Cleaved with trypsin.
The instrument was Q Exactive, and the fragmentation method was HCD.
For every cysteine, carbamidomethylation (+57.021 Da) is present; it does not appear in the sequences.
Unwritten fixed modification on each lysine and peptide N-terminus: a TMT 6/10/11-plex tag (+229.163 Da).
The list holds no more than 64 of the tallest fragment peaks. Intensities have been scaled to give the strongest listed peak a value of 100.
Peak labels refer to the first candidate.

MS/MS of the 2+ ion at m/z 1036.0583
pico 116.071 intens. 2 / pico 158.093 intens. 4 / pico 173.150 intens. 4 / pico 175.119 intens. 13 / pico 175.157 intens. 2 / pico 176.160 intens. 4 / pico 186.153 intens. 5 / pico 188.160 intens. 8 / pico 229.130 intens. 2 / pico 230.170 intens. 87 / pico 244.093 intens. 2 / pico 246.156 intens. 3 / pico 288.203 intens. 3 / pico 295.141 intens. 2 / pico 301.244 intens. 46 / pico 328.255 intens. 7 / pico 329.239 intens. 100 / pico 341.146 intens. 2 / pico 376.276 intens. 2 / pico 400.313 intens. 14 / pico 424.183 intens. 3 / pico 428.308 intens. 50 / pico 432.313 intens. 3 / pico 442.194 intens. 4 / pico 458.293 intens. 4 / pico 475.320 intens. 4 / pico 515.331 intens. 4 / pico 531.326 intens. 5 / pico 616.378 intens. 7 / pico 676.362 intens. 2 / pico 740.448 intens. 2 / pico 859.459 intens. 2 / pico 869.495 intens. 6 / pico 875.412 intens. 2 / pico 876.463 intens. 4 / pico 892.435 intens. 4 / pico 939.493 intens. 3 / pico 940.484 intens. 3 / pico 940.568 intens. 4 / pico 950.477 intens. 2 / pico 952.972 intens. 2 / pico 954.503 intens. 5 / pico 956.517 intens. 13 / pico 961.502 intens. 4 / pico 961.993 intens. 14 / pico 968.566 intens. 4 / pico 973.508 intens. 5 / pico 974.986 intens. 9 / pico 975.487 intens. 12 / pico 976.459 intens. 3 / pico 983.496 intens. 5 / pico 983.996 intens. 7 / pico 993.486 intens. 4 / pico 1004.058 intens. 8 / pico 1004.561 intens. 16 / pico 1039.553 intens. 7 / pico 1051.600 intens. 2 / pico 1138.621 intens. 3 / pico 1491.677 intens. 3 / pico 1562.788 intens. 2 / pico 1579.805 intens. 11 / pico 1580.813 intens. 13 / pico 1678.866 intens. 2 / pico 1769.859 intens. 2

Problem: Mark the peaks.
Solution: 175.12 y1 | 288.20 y2 | 515.33 y4 | 616.38 y5 | 859.46 y8 | 956.52 y9 | 329.24 b1 | 428.31 b2 | 740.45 b5 | 869.50 b6 | 968.57 b7 | 158.09 y1-NH3 | 939.49 y9-NH3 | 1039.55 y10-CH4SO | 1138.62 y11-CH4SO | 1579.81 y15-CH4SO | 1051.60 b8-CH4SO | 301.24 a1 | 400.31 a2 | 940.57 a7 | 1004.06 precursor-CH4SO^2 | 244.09 NE internal | 341.15 PGGE internal | 442.19 PTNE internal | 230.17 cleaved tag | 1004.56 precursor-CH4SO^2+i | 1580.81 y15-CH4SO+i

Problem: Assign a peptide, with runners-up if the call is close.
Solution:
- VVPTNEVM(+15.99)PGGETLNLR 0.99

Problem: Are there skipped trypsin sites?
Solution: Zero.

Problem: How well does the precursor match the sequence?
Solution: Taking 1036.0564 as the calculated m/z, the error equals +1.8 ppm.

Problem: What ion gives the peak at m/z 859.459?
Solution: m/z 859.459 = y8; the last 8 residues (GGETLNLR), charge 1+.

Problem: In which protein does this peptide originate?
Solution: Intermembrane lipid transfer protein VPS13A (Vps13a, Q5H8C4), residues 1702 to 1718.